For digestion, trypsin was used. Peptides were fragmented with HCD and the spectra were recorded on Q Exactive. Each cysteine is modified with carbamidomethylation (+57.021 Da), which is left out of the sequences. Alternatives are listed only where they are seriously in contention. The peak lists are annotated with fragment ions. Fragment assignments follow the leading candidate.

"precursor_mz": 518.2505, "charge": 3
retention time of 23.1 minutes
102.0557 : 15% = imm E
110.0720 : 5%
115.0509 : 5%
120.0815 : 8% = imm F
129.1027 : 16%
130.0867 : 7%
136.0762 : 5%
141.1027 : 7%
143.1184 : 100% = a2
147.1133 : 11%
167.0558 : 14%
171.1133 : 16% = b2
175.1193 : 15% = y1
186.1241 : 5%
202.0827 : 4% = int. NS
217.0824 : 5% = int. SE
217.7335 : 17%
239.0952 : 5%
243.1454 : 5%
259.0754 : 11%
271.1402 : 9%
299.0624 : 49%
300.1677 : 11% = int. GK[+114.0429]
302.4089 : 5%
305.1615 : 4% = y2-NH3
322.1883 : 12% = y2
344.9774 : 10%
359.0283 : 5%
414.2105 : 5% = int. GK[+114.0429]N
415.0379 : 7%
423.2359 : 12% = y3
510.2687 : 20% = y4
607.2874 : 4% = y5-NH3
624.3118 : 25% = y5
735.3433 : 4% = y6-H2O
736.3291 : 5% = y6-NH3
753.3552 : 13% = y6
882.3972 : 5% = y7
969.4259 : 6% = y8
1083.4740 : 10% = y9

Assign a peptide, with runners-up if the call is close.
GLGK[+114.0429]NSEENSTFR (99%)

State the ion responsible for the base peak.
That's a2 at m/z 143.1184, in other words the first 2 residues (GL), charge 1+, minus CO.

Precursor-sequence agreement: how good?
theoretical_mz=518.2499; error=+1.2 ppm.